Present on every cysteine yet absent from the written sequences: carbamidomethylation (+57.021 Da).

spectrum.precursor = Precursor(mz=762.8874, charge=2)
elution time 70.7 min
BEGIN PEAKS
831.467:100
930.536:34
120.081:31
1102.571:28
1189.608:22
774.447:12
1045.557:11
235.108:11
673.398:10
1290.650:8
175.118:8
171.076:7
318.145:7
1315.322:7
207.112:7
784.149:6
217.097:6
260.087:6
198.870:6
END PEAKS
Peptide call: FSTSGDVGTANVTLR
Confidence in the match: confident
Lower-ranked matches: none close
PTMs: none
Theoretical neutral mass: 1523.7580 Da
Mass error: +1.5 ppm
Intensity explained: 92%
Bond coverage: 9 of 14
Protein match: DNA sliding clamp PCNA (CHLRE_12g515850v5, A8JHX0)
Precursor neutral mass: 1523.760 Da
Order not shown by the fragments: F1-S2, A10-L14
Ions assigned:
175.118,y1
673.398,y6
774.447,y7
831.467,y8
930.536,y9
1045.557,y10
1102.571,y11
1189.608,y12
1290.650,y13
235.108,b2
217.097,b2-H2O
318.145,b3-H2O
207.112,a2
260.087,int SGD
120.081,immonium F

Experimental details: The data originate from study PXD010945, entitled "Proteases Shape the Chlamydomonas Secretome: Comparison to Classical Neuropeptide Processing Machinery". The specimen is from Chlamydomonas reinhardtii. Recorded for this sample: material: soluble secretome of mating gametes; extract: SDS-PAGE gel slice, tryptic digest. The digest was prepared with trypsin. Spectrometer: Orbitrap Fusion.